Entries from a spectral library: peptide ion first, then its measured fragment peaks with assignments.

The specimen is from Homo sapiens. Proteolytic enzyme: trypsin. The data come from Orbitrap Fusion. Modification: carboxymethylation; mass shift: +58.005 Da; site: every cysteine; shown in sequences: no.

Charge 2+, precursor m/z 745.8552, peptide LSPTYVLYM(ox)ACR
-----
- 110.07|745
- 113.86|428
- 120.08|886
- 122.48|446
- 123.23|463
- 129.10|1426
- 129.39|493
- 134.01|547
- 136.08|2225 "imm Y"
- 152.84|640
- 157.10|673
- 171.11|2411
- 173.13|866 "a2"
- 173.39|599
- 175.12|836 "y1"
- 175.48|667
- 178.49|596
- 181.10|1492
- 187.15|681
- 199.11|2336
- 199.13|673
- 250.12|987
- 258.87|643
- 261.12|670
- 278.11|2534
- 335.14|2595
- 344.16|1300 "internal PTY-H2O"
- 362.17|1877 "internal PTY"
- 417.19|967
- 431.20|1324
- 433.25|1449
- 434.20|2267
- 457.08|743
- 461.24|1394 "internal PTYV"
- 481.11|881
- 481.19|789
- 530.26|919
- 547.29|922
- 570.30|828
- 635.67|1121
- 636.00|866
- 636.34|1825
- 643.35|1074 "b6-H2O"
- 645.80|2101 "y10++"
- 653.28|2168 "y5-CH4SO"
- 658.34|1065
- 661.36|1216 "b6"
- 717.28|3604 "y5"
- 718.27|1121
- 724.02|861
- 766.36|3625 "y6-CH4SO"
- 830.40|10000
- 832.43|1213
- 865.43|2212 "y7-CH4SO"
- 904.97|1448
- 924.57|842
- 929.43|3889 "y7"
- 943.51|2607
- 953.49|994
- 1028.49|2368 "y8-CH4SO"
- 1056.59|1997
- 1092.49|3420 "y8"
- 1193.54|1641 "y9"
-----
P(correct): 0.99

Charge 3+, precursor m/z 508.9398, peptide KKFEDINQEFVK
-----
- 120.08|4600 "imm F"
- 129.10|10000 "b2++"
- 130.09|3472 "y1-NH3"
- 136.08|1197
- 143.12|971
- 147.11|6083 "y1"
- 173.13|9280
- 173.47|1562
- 175.12|4474
- 185.17|2216
- 187.11|962
- 201.12|3430
- 216.10|1449
- 216.13|854
- 243.11|1083 "internal NQ"
- 246.18|1790 "y2"
- 257.20|952 "b2"
- 262.15|703
- 277.12|907 "internal FE"
- 306.16|748
- 316.16|2117 "b5-NH3++"
- 324.67|960 "b5++"
- 334.16|774
- 350.19|981
- 355.13|794
- 358.71|2202
- 363.17|727
- 365.68|1087
- 367.22|3140
- 372.15|1230 "internal NQE"
- 392.15|907 "internal FED"
- 393.25|2811 "y3"
- 405.18|791 "internal QEF"
- 430.17|729
- 433.22|859
- 465.21|888
- 473.22|782
- 491.24|1392
- 498.28|700
- 520.24|1222
- 522.30|2977 "y4"
- 533.31|1161 "b4"
- 576.28|707
- 613.31|1003
- 630.33|1577 "b5-H2O"
- 631.32|2342 "b5-NH3"
- 632.34|1631 "y5-H2O"
- 633.33|3784 "y5-NH3"
- 648.34|5383 "b5"
- 650.36|3582 "y5"
- 675.06|722
- 675.39|1057
- 680.34|726
- 689.36|922
- 730.35|1389
- 744.41|991 "b6-NH3"
- 747.37|3239 "y6-NH3"
- 749.37|2472
- 761.42|1669 "b6"
- 764.40|6517 "y6"
- 775.37|1267
- 804.39|2431
- 817.45|707
- 875.47|1054 "b7"
-----
P(correct): 0.99